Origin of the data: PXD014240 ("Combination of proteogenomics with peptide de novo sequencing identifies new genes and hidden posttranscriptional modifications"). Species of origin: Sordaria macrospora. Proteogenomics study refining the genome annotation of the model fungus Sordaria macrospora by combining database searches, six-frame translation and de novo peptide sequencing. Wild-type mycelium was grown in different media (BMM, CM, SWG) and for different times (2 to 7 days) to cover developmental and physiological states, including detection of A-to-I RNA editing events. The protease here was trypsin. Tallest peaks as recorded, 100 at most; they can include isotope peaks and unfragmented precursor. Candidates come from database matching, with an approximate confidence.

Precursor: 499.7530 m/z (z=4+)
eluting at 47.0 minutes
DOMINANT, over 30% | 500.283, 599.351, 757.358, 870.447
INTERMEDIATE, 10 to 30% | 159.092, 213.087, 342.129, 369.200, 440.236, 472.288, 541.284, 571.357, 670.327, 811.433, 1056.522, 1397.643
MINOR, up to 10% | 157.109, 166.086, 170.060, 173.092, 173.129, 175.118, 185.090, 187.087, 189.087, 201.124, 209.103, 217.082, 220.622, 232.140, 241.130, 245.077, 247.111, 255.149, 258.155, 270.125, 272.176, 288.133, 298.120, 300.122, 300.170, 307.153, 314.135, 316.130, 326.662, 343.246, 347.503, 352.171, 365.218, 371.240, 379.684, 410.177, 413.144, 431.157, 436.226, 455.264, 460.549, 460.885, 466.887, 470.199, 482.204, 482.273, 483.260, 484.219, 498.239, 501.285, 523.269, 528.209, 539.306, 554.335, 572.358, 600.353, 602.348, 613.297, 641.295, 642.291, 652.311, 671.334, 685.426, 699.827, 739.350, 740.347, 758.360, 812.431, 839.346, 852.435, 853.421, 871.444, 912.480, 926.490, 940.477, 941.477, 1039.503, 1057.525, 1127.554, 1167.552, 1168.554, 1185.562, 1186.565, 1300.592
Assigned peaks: y1 +R 175.12 | y2 +G 232.14 | y3 +H 369.20 | y4 +A 440.24 | y4^2+ 220.62 | y5 +T 541.28 | y6 +E 670.33 | y7 +S 757.36 | y8 +L 870.45 | y9 +W 1056.52 | y10 +E 1185.56 | y11 +D 1300.59 | y12 +P 1397.64 | b2 +RT 258.16 | b3 +L 371.24 | b5 +EV 599.35 | b7 +PD 811.43 | b8 +E 940.48 | y1-H2O 157.11 | y3-NH3 352.17 | y5-H2O 523.27 | y6-H2O 652.31 | y6-H2O^2+ 326.66 | y7-H2O 739.35 | y8-H2O 852.44 | y8-NH3 853.42 | y9-NH3 1039.50 | y10-H2O 1167.55 | b2-NH3 241.13 | b4-H2O 482.27 | b4-NH3 483.26 | a3 343.25 | a5 571.36 | a8 912.48 | internal TA 173.09 | internal LS-CO 173.13 | internal SE-CO 189.09 | internal LS 201.12 | internal AH 209.10 | internal PD 213.09 | internal SE 217.08 | internal DE 245.08 | internal WL-CO 272.18 | internal EW-CO 288.13 | internal EW-H2O 298.12 | internal WL 300.17 | internal EW 316.13 | internal PDE 342.13 | internal DEW-H2O 413.14 | internal DEW 431.16 | internal PDEW 528.21 | internal PDEWL 641.30 | Imm-W 159.09 | a5 isotope 572.36 | b5 isotope 600.35 | y6 isotope 671.33 | y7-H2O isotope 740.35 | y7 isotope 758.36 | b7 isotope 812.43 | y8 isotope 871.44 | b8 isotope 941.48 | y9 isotope 1057.53 | y10-H2O isotope 1168.55 | y10 isotope 1186.57
Call: RTLEVPDEWLSETAHGR, very strong
Mods: none
Molecular formula: C86H134N26O29
Intensity explained: 74%
Bond coverage: 14 of 16
Precursor neutral mass: 1994.983 Da
Residues the ladder does not order: R1-T2, E4-V5